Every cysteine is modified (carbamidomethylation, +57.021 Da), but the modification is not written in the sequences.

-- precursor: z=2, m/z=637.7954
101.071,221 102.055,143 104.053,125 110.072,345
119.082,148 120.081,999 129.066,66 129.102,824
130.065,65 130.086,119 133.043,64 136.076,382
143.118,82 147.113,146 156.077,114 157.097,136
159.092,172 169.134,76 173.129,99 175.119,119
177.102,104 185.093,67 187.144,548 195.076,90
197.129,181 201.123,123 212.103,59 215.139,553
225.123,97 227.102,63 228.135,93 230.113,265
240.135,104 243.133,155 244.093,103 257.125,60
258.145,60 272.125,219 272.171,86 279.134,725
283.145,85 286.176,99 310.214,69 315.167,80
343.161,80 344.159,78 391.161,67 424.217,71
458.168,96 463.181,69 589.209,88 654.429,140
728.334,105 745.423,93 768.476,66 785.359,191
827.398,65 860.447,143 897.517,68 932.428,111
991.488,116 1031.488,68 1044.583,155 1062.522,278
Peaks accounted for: 156.08 -> y1, 257.13 -> y2, 344.16 -> y3, 728.33 -> y6, 785.36 -> y7, 932.43 -> y8, 157.10 -> b2, 272.13 -> b3, 343.16 -> b4, 129.10 -> a2, 315.17 -> a4, 244.09 -> GDA internal, 391.16 -> GDAF internal, 110.07 -> imm(H), 120.08 -> imm(F), 159.09 -> imm(W)
Sequence: VGDAFGPTWSTH
Confidence: very likely, 95%
Modified residues: none
Molecular formula: C58H79N15O18
Calculated mass: 1273.5728 Da
Share of listed intensity explained: 34%
Cleavages seen: 8 of 11
Protein match: Alpha-mannosidase 2C1 (NEMVEDRAFT_v1g173865, A7SSJ0)
Position in protein: 70-81

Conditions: Organism(s): Nematostella vectensis. Proteins were subjected to digestion with trypsin. MS/MS on Q Exactive, fragmentation by HCD.